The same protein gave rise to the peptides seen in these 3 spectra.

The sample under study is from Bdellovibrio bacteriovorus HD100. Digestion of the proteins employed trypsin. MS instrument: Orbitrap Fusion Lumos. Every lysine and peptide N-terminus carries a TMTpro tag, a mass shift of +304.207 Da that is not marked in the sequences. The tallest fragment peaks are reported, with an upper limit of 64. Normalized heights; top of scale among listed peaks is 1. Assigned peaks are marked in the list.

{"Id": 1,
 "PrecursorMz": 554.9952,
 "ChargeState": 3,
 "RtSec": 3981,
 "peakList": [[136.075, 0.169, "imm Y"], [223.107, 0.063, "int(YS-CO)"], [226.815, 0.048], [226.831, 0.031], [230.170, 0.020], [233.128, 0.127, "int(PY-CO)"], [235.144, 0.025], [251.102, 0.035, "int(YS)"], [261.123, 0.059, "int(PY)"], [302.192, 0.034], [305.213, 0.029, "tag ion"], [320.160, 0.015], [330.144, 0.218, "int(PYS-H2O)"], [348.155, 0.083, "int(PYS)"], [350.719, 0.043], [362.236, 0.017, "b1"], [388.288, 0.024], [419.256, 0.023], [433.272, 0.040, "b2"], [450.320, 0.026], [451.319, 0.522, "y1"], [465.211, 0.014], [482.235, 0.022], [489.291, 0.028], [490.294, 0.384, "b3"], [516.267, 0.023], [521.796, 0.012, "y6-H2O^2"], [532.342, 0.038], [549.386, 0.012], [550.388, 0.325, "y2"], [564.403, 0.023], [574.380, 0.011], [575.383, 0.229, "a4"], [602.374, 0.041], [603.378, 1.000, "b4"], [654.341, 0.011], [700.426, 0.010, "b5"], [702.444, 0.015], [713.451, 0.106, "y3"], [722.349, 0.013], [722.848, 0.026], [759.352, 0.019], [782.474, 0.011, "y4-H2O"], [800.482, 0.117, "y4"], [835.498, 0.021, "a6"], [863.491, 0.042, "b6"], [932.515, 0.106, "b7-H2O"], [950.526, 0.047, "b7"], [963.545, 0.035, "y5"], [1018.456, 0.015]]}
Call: GAGLPYSYVK - very high, 99%

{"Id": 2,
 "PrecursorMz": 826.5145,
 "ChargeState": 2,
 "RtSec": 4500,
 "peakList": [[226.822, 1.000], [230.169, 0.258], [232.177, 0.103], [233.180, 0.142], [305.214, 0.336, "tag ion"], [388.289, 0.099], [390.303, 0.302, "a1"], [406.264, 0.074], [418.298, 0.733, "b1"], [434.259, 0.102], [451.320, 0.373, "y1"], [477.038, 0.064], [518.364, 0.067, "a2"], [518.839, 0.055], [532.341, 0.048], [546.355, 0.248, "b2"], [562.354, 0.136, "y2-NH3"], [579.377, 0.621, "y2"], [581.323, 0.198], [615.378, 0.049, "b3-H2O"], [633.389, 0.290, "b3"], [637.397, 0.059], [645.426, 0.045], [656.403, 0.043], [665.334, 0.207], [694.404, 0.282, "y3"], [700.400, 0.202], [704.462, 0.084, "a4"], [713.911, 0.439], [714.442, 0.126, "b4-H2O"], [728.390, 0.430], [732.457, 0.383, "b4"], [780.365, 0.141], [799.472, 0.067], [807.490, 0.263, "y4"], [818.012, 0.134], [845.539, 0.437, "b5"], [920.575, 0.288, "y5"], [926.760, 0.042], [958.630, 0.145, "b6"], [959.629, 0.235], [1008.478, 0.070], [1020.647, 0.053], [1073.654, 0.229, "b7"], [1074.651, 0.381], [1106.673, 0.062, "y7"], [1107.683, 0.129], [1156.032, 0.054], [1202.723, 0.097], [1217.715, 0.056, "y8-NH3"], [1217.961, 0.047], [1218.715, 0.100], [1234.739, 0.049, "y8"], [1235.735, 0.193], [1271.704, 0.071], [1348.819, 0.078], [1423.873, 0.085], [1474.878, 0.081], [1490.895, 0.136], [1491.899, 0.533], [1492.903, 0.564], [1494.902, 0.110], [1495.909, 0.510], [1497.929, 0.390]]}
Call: IQSVLLDQK - very high, 99%
Further peaks fit a co-eluting peptide: INLLDDNQFTR (2+, m/z 826.95): 532.341 b2 | 645.426 b3 | 665.334 y5 | 780.365 y6 | 1008.478 y8

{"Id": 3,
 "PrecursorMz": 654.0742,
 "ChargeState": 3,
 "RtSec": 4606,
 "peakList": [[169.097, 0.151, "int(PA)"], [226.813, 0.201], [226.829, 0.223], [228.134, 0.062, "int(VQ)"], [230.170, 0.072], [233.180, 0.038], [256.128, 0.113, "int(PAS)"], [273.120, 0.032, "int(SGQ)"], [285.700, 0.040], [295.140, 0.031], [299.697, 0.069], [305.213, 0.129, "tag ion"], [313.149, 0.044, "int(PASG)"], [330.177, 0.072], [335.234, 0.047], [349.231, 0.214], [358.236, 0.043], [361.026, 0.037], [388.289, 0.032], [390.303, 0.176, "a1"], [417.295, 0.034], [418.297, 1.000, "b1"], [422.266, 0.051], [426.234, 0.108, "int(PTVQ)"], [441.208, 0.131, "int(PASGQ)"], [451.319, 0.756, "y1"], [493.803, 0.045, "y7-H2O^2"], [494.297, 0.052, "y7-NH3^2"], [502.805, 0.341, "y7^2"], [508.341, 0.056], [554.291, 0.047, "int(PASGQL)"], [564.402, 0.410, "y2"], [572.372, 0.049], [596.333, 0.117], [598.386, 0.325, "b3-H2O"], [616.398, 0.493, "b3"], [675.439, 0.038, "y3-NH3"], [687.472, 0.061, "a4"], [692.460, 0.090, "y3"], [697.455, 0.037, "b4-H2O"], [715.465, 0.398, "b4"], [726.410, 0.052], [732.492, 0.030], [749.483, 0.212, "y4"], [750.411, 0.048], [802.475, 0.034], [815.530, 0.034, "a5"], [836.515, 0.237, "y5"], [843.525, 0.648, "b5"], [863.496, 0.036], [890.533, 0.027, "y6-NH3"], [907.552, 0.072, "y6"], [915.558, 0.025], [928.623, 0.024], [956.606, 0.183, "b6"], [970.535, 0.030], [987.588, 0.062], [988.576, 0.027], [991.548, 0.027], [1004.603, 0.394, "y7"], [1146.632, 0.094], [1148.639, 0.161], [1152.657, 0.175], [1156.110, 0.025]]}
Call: IPTVQIPASGQLK - very high, 99%

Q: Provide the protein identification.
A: Iron-sulfur cluster-binding protein (Bd2614, Q6MK02).

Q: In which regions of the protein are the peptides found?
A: IQSVLLDQK (224-232), GAGLPYSYVK (355-364), IPTVQIPASGQLK (428-440).

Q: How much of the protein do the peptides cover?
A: Sequence coverage is 7% (32 of 468 residues).